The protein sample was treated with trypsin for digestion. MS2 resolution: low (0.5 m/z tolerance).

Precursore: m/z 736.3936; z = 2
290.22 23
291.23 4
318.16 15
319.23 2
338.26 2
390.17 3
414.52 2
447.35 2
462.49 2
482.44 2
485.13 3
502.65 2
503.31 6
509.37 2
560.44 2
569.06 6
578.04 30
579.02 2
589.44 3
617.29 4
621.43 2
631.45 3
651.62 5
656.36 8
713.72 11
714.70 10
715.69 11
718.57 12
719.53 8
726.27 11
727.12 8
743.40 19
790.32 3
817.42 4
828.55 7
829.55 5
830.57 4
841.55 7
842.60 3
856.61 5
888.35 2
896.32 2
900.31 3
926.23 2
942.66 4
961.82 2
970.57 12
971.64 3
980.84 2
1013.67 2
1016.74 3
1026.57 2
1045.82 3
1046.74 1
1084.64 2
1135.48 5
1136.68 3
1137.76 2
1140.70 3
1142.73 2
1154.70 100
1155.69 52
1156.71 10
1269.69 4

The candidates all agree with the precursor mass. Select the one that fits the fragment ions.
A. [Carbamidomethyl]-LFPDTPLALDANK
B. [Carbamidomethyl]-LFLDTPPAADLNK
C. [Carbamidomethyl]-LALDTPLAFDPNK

Choice A ([Carbamidomethyl]-LFPDTPLALDANK). Matched fragment ions of the b and y series: 10 for A, 8 for B and 1 for C.

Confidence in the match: very likely
Explained peaks: {"y4": 447.35, "y5": 560.44, "y9": 942.66, "y11": 1154.70, "y11++": 578.04, "y12++": 651.62, "b2": 318.16, "b10": 1140.70, "a2": 290.22, "y11 isotope": 1155.69}